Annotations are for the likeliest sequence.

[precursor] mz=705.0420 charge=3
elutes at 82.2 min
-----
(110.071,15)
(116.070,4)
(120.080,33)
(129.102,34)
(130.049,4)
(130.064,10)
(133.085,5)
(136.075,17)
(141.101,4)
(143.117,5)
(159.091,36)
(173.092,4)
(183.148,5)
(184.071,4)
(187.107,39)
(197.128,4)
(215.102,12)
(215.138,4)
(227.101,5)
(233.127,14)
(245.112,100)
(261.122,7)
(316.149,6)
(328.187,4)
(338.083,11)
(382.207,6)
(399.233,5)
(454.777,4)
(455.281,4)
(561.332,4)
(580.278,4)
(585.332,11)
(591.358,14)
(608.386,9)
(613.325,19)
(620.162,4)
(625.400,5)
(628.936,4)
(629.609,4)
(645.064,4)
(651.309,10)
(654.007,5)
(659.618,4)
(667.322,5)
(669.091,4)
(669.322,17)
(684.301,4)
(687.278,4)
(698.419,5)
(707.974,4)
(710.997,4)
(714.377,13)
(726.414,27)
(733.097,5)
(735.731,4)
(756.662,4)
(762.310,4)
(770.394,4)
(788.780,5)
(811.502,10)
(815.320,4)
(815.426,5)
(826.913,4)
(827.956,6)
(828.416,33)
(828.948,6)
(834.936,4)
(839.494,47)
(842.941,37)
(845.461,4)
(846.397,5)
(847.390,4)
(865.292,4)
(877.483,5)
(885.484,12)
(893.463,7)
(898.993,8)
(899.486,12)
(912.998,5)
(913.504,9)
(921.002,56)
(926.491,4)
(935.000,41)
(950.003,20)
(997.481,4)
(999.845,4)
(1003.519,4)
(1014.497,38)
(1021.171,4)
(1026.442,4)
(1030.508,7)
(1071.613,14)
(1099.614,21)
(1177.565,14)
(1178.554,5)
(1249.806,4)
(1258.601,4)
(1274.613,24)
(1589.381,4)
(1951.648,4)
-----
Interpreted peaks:
  245.112 y2
  839.494 b7
  935.000 b15(2+)
  187.107 a2
  1014.497 y8
  842.941 b13(2+)
  159.091 imm(W)
  828.416 y7
  726.414 b6
  1274.613 y10
  1099.614 b9
  950.003 y15(2+)
  613.325 b5
  136.075 imm(Y)
  1071.613 a9
  1177.565 y9
  233.127 int(PY-CO)
  714.377 y6
  899.486 b14(2+)
  215.102 b2
  585.332 y5
  811.502 a7
  893.463 y14(2+)
  261.122 int(PY)
  316.149 y3
  828.948 y13(2+)
  698.419 a6
  227.101 y2-H2O
  399.233 int(LER)
  926.491 b15-NH3(2+)
  328.187 b3
  580.278 y9-H2O(2+)
  997.481 y8-NH3
  130.049 y1-H2O
Interpretation: DVLERLLPYWNERIAPE (confidence 0.99)
Mods: none | Formula: C97H149N25O28 | Source protein: Bisphosphoglycerate mutase (BPGM, P07738) | Residues: 160-176 | Taxon: Homo sapiens

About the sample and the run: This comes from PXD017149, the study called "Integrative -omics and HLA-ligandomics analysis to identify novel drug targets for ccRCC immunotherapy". Organism(s): Homo sapiens. HLA class I (W6/32) and class II (Tü39, L243) peptide complexes immunoaffinity purified from tissue; peptides analysed by reversed-phase nanoLC-MS/MS on LTQ Orbitrap, five technical replicates per sample; Proteome Discoverer search, unspecific cleavage, 5% FDR. Recorded for this sample: material: tumor tissue; clinical group: clear cell renal cell carcinoma; extract: HLA class II peptides (Tü39 and L243 immunoprecipitation). The analysis was done without digesting the sample with a protease. Mass spectrometer: LTQ Orbitrap. Fragmentation method: HCD.